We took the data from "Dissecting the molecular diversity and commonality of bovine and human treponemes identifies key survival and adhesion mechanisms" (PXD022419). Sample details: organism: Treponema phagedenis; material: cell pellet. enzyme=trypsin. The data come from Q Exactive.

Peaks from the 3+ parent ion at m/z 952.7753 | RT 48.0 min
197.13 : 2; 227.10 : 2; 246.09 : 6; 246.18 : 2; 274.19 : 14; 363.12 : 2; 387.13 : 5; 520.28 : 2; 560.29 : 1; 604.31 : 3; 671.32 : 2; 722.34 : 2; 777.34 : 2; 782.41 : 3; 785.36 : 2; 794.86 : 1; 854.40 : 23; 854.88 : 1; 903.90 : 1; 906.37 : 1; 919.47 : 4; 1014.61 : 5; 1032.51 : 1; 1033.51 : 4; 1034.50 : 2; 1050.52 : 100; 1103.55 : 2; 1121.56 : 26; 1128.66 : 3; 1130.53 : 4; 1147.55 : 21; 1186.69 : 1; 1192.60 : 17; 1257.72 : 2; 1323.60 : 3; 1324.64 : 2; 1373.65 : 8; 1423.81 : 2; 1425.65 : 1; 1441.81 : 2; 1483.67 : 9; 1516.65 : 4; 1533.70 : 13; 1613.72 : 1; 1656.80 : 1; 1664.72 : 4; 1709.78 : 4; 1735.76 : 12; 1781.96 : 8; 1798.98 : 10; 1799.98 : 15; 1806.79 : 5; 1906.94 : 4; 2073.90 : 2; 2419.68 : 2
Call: KLYDYVHNNPEC[Carbamidomethyl]MAAPVSYTNDVR, probability 0.99
Modifications: carbamidomethylation on C12
Chemical formula: C124H186N34O40S2
Bonds covered: 12 of 23
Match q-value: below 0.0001
Precursor neutral mass: 2855.304 Da
Order not shown by the fragments: K1-D4, Y5-V6, P10-E11, C12-M13, P16-V17, S18-Y19, T20-D22, V23-R24
Fragment assignments:
197.13 : 2 <int(PV)>; 227.10 : 2 <int(PE)>; 246.09 : 6 <n/a>; 246.18 : 2 <n/a>; 274.19 : 14 <y2>; 363.12 : 2 <int(C[Carbamidomethyl]MA)>; 387.13 : 5 <int(PEC[Carbamidomethyl])>; 520.28 : 2 <b4>; 560.29 : 1 <n/a>; 604.31 : 3 <y5>; 671.32 : 2 <n/a>; 722.34 : 2 <n/a>; 777.34 : 2 <n/a>; 782.41 : 3 <b6>; 785.36 : 2 <n/a>; 794.86 : 1 <n/a>; 854.40 : 23 <y7>; 854.88 : 1 <n/a>; 903.90 : 1 <b15^2>; 906.37 : 1 <n/a>; 919.47 : 4 <b7>; 1014.61 : 5 <n/a>; 1032.51 : 1 <y9-18>; 1033.51 : 4 <b8>; 1034.50 : 2 <n/a>; 1050.52 : 100 <y9>; 1103.55 : 2 <y10-18>; 1121.56 : 26 <y10>; 1128.66 : 3 <n/a>; 1130.53 : 4 <b9-17>; 1147.55 : 21 <b9>; 1186.69 : 1 <n/a>; 1192.60 : 17 <y11>; 1257.72 : 2 <n/a>; 1323.60 : 3 <n/a>; 1324.64 : 2 <n/a>; 1373.65 : 8 <b11>; 1423.81 : 2 <n/a>; 1425.65 : 1 <n/a>; 1441.81 : 2 <n/a>; 1483.67 : 9 <y13>; 1516.65 : 4 <b12-17>; 1533.70 : 13 <n/a>; 1613.72 : 1 <n/a>; 1656.80 : 1 <n/a>; 1664.72 : 4 <b13>; 1709.78 : 4 <y15>; 1735.76 : 12 <b14>; 1781.96 : 8 <n/a>; 1798.98 : 10 <n/a>; 1799.98 : 15 <n/a>; 1806.79 : 5 <b15>; 1906.94 : 4 <n/a>; 2073.90 : 2 <n/a>; 2419.68 : 2 <n/a>